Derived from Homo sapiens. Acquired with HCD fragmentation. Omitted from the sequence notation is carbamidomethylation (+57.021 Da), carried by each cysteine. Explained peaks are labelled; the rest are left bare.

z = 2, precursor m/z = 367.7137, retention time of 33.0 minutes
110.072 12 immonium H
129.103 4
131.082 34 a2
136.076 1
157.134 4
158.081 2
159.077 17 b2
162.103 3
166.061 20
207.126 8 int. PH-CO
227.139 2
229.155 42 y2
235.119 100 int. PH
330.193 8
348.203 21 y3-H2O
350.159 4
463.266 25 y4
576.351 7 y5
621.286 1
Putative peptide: SAIPHPL - 95%
PTMs: none
Chemical formula: C34H55N9O9
Theoretical neutral mass: 733.4123 Da
Intensity explained: 84%
Source protein: COP9 signalosome complex subunit 2 (COPS2, P61201)
Protein positions: 226-232
Measured neutral mass: 733.413 Da
Residues the ladder does not order: S1-A2, P4-H5, P6-L7